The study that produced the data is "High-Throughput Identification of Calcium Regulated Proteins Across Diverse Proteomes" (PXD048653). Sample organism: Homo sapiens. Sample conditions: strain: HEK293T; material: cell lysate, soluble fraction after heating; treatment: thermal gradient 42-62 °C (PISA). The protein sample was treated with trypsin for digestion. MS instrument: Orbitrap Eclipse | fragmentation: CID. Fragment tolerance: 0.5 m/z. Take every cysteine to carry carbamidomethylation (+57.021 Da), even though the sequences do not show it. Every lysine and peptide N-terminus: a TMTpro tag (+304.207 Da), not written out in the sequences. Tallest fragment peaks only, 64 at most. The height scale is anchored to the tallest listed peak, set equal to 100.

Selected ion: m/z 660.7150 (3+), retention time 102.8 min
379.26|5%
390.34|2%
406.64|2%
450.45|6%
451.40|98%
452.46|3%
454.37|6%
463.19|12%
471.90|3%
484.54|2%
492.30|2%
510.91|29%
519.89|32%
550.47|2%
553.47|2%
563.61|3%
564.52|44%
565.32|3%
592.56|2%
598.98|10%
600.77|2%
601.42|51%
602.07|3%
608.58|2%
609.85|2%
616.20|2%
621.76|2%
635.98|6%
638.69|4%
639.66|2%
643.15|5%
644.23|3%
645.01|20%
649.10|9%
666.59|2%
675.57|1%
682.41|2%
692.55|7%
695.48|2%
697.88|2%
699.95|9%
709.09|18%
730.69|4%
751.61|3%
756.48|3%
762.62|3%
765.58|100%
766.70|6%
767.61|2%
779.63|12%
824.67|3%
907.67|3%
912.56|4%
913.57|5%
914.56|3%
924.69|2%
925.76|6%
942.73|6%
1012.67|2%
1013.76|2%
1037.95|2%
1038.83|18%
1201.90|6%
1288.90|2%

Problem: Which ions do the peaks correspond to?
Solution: 390.34 = y4++, 451.40 = y1+, 452.46 = y1+ M+1, 454.37 = b6-H2O++, 463.19 = b6++ or y5-H2O++, 471.90 = y5++, 510.91 = b7-H2O++, 519.89 = b7++, 564.52 = y2+, 601.42 = b8++, 645.01 = b9++, 692.55 = y3+, 699.95 = b10-H2O++, 709.09 = b10++, 762.62 = y4-NH3+, 765.58 = b11++, 779.63 = y4+, 824.67 = b5+, 907.67 = b6-H2O+, 942.73 = y5+, 1038.83 = b7+ or y6-NH3+, 1201.90 = b8+

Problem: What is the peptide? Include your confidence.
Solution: YVAADTLYSQIK
Confidence: 0.99
Other contenders: none

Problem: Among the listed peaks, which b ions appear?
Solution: b5, b7, b8, b9, b10 and b11.

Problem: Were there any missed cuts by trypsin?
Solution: Missed sites: 0.